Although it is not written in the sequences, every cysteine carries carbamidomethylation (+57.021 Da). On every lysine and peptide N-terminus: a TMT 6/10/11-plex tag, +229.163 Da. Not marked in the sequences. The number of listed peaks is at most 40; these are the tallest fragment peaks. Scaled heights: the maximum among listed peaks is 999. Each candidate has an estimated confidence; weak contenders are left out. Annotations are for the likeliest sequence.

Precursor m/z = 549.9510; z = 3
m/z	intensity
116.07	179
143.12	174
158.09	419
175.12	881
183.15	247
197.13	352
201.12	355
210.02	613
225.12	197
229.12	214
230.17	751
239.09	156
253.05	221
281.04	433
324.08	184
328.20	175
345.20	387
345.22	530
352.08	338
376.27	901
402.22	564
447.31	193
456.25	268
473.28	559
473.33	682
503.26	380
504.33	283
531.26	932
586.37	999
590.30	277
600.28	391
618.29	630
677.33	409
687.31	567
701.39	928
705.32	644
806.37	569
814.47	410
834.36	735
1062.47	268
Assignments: y1 +R = 175.12, y3 +GI = 345.22, y4 +Q = 473.28, y5 +L = 586.37, y6 +D = 701.39, y7 +L = 814.47, b1 +N[Deamidated] = 345.20, b2 +G = 402.22, b3 +E = 531.26, b4 +S = 618.29, b5 +S = 705.32, b6 +E = 834.36, b8 +LD = 1062.47, y1-NH3 = 158.09, y3-NH3 = 328.20, y4-NH3 = 456.25, b4-H2O = 600.28, b5-H2O = 687.31, a3 = 503.26, a4 = 590.30, a5 = 677.33, a6 = 806.37, internal LD-CO = 201.12, internal LD = 229.12, cleaved tag = 230.17
Sequence: N[Deamidated]GESSELDLQGIR
Assignment confidence: 99%
Could also be: none
Formula: C65[13C]4H115N18[15N]O27 | Calculated mass: 1646.8314 Da | Matched intensity: 72% | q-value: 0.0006 | From protein: Protein canopy homolog 2 (CNPY2, Q9Y2B0) | Species: Homo sapiens | Measured neutral mass: 1646.831 Da | Stretches of unproven order: G11-I12

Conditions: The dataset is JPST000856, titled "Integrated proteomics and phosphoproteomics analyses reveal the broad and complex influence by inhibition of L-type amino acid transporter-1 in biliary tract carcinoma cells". Organism(s): Homo sapiens. Recorded for this sample: strain: KKU-213; material: biliary tract cancer cells; extract: whole proteome. The digest was prepared with trypsin. Spectra from Q Exactive.